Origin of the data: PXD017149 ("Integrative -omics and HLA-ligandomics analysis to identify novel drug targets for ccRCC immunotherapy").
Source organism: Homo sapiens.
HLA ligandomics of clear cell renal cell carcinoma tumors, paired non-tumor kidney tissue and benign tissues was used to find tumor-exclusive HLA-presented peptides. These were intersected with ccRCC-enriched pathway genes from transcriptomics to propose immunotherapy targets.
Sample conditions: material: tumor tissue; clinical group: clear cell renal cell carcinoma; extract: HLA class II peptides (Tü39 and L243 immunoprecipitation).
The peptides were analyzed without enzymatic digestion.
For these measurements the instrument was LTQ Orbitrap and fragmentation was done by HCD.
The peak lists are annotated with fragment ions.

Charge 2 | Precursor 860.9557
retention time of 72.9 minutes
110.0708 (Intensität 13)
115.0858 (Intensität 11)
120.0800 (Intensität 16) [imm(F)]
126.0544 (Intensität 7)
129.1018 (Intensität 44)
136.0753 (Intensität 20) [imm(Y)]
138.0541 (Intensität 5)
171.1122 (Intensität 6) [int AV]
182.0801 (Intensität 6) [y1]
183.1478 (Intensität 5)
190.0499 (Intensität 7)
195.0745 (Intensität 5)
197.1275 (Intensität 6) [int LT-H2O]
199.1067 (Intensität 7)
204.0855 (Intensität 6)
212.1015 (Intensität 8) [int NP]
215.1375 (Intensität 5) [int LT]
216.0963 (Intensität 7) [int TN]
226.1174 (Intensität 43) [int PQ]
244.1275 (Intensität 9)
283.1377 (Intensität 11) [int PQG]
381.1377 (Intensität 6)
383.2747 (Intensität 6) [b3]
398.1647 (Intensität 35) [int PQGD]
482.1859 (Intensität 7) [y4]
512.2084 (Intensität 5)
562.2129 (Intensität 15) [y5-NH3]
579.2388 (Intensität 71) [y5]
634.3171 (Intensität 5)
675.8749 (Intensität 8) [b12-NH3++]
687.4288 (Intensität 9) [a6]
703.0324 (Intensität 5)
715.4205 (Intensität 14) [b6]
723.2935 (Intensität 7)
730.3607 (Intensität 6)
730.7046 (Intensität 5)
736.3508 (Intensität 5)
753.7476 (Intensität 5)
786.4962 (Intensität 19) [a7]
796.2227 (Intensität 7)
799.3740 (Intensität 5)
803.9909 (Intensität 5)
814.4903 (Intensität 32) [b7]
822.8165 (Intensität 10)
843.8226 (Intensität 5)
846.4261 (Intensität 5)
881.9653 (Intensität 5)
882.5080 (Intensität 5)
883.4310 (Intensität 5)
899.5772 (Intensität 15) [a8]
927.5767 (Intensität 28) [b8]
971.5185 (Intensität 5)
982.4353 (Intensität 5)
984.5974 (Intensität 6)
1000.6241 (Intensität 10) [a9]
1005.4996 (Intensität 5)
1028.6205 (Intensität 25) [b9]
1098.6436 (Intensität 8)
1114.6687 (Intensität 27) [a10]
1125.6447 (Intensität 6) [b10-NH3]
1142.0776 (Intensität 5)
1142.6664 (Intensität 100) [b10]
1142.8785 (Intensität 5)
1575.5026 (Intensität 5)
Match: LIRFNAVLTNPQGDY (confident, 99%)
Calculated mass: 1719.8944 Da
Precursor error: +1.4 ppm
Matched intensity: 68%
Backbone bonds with an ion: 8 of 14
Taxon: Homo sapiens